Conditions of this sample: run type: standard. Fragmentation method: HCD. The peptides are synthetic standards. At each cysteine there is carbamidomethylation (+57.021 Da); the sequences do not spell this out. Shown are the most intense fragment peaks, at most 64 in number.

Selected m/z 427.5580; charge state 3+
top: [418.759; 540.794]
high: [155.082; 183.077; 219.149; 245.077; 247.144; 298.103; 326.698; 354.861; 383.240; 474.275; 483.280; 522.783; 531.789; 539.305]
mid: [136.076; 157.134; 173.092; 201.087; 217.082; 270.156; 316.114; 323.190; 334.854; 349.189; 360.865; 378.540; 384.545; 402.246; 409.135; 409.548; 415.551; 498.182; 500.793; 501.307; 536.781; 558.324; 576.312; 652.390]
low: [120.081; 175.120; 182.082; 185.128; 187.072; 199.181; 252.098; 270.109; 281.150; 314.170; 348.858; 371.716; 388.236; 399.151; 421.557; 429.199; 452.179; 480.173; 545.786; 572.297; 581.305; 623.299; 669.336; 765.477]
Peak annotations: y1 at 175.120, y3 at 402.246, y4 at 539.305, y4^2 at 270.156, y5 at 652.390, y5^2 at 326.698, y6 at 765.477, y6^2 at 383.240, y7^2 at 418.759, y8^2 at 483.280, y9^2 at 540.794, y9^3 at 360.865, y10^2 at 576.312, y10^3 at 384.545, b2 at 201.087, b3 at 316.114, y8-H2O^2 at 474.275, y9-H2O^2 at 531.789, b2-H2O at 183.077, b3-H2O at 298.103, b5-H2O at 498.182, a2 at 173.092, p-H2O^3 at 421.557, int(AL-CO) at 157.134, int(AL) at 185.128, int(AD) at 187.072, int(DE-CO) at 217.082, int(DE) at 245.077, int(EAL) at 314.170, int(DEAL) at 429.199
Interpretation: EADEALLHNLR, high
Modified residues: none